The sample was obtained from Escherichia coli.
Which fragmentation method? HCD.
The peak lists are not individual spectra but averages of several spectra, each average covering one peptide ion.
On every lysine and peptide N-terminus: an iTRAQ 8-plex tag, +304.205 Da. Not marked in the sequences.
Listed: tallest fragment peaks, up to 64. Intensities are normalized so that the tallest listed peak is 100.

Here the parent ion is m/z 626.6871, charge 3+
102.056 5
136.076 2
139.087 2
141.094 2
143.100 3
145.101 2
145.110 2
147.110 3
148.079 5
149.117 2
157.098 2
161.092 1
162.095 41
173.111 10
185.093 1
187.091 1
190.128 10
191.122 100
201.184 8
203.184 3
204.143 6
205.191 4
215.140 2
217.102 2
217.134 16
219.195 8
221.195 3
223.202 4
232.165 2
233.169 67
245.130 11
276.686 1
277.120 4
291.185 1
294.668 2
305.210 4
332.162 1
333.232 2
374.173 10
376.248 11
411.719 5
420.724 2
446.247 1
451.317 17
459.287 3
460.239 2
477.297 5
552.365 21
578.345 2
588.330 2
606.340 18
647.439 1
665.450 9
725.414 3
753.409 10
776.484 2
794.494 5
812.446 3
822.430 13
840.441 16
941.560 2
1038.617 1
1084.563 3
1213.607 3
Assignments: 451.32 -> y1 +K; 552.37 -> y2 +T; 276.69 -> y2(2+); 665.45 -> y3 +L; 333.23 -> y3(2+); 794.49 -> y4 +E; 941.56 -> y5 +F; 1038.62 -> y6 +P; 376.25 -> b1 +A; 477.30 -> b2 +T; 606.34 -> b3 +E; 753.41 -> b4 +F; 840.44 -> b5 +S; 1084.56 -> b7 +PF; 1213.61 -> b8 +E; 647.44 -> y3-H2O; 776.48 -> y4-H2O; 459.29 -> b2-H2O; 588.33 -> b3-H2O; 822.43 -> b5-H2O; 578.35 -> a3; 725.41 -> a4; 812.45 -> a5; 332.16 -> internal-FSP; 374.17 -> internal-PFE; 102.06 -> immonium E; 305.21 -> cleaved tag
Top candidate: ATEFSPFELTK
Posterior probability: 99%
Formula: C73[13C]14H136N18[15N]2O25; Theoretical neutral mass: 1877.0396 Da; Share of listed intensity explained: 33%; Protein match: NADH-quinone oxidoreductase subunit C/D (nuoC, P33599); Position in protein: 173-183; Species: Escherichia coli; Order not shown by the fragments: none